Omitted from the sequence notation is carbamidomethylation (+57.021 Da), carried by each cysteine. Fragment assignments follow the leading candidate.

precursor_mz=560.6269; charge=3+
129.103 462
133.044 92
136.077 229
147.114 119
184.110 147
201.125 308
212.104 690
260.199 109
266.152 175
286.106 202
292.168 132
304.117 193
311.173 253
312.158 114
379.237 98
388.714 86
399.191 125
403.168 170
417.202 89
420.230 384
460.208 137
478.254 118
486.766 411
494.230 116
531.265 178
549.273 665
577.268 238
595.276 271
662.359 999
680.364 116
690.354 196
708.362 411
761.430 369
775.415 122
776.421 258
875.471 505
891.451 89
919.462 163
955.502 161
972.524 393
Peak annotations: 147.114 [y1] | 260.199 [y2] | 420.230 [y3] | 549.273 [y4] | 662.359 [y5] | 761.430 [y6] | 875.471 [y7] | 972.524 [y8] | 486.766 [y8++] | 292.168 [b2] | 494.230 [b4] | 595.276 [b5] | 708.362 [b6] | 919.462 [b8] | 129.103 [y1-H2O] | 531.265 [y4-H2O] | 955.502 [y8-NH3] | 478.254 [y8-NH3++] | 577.268 [b5-H2O] | 690.354 [b6-H2O] | 680.364 [a6] | 184.110 [PN-CO internal] | 212.104 [PN internal] | 286.106 [SDT-H2O internal] | 304.117 [SDT internal] | 311.173 [PNV internal] | 403.168 [LEC internal] | 417.202 [SDTI internal] | 133.044 [immonium C(cam)] | 136.077 [immonium Y]
Match: YKSDTIPNVLECLK
Match probability: 0.99
Formula: C74H122N18O24S
Precursor mass error: -0.7 ppm
Backbone bonds with an ion: 11 of 13
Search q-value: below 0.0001
Protein match: Trafficking protein particle complex subunit 12 (LOC113494391, A0A7E5VJN8)
Location: 556-569
Organism: Trichoplusia ni
Stretches of unproven order: Y1-K2, S3-D4

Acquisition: Organism: Trichoplusia ni. The sample: strain: High Five cells; material: purified recombinant human UBR4/KCMF1/CALM1 complex with copurified insect proteins; extract: HisTrap affinity and size-exclusion purification. Cleavage enzyme: trypsin. These are HCD spectra acquired on Orbitrap Exploris 480.